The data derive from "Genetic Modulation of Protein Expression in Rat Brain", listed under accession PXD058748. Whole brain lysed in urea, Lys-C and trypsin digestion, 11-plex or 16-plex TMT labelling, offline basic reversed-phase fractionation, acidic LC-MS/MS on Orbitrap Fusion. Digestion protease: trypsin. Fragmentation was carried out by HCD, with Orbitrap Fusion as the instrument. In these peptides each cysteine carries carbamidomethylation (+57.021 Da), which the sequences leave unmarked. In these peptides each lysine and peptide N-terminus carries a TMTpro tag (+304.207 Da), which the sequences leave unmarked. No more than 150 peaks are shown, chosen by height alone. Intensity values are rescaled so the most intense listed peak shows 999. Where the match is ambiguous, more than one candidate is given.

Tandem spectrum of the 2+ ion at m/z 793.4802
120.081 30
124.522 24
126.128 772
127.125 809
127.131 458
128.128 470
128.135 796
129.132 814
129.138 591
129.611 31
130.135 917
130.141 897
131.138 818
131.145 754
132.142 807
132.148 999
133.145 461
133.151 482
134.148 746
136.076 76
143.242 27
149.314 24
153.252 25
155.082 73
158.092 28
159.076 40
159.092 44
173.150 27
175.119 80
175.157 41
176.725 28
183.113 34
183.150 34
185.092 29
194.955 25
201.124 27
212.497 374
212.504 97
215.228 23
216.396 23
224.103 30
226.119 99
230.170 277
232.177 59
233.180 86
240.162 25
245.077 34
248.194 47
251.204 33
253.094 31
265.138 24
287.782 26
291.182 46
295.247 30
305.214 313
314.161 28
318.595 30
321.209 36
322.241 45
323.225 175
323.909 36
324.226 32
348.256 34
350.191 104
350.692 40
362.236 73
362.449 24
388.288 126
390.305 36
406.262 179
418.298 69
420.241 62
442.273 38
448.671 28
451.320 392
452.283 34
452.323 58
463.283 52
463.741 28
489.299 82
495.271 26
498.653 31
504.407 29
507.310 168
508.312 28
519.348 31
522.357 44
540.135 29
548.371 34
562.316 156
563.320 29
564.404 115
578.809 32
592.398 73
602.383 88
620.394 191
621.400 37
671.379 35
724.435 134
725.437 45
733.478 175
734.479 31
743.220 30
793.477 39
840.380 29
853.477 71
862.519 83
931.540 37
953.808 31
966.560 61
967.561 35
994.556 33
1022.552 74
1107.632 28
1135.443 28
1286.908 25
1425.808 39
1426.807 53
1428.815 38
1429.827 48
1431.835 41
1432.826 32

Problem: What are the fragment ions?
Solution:
| m/z | ion |
|---|---|
| 126.128 | reporter ion |
| 127.125 | reporter ion |
| 127.131 | reporter ion |
| 128.128 | reporter ion |
| 128.135 | reporter ion |
| 129.132 | reporter ion |
| 129.138 | reporter ion |
| 130.135 | reporter ion |
| 130.141 | reporter ion |
| 131.138 | reporter ion |
| 131.145 | reporter ion |
| 132.142 | reporter ion |
| 132.148 | reporter ion |
| 133.145 | reporter ion |
| 133.151 | reporter ion |
| 134.148 | reporter ion |
| 305.214 | cleaved tag |
| 406.262 | b1 |
| 451.320 | y1 |
| 452.323 | y1 M+1 |
| 489.299 | b2-H2O |
| 507.310 | b2 |
| 508.312 | b2 M+1 |
| 564.404 | y2 |
| 592.398 | a3 |
| 602.383 | b3-H2O |
| 620.394 | b3 |
| 621.400 | b3 M+1 |
| 724.435 | y3 |
| 725.437 | y3 M+1 |
| 733.478 | b4 |
| 734.479 | b4 M+1 |
| 793.477 | prec²⁺ |
| 853.477 | y4 |
| 862.519 | b5 |
| 966.560 | y5 |
| 967.561 | y5 M+1 |
| 994.556 | a6 |
| 1022.552 | b6 |

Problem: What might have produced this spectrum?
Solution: TTIIECLK
Assignment confidence: near certain, 99%

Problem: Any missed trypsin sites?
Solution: Zero.

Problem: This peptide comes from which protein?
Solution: DNA repair protein RAD50 (Rad50, Q9JIL8), residues 43 to 50.

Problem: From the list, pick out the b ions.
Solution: b1, b2, b3, b4, b5 and b6.

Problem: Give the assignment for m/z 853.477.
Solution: For m/z 853.477, the assignment is y4: the last 4 residues (ECLK), charge 1+.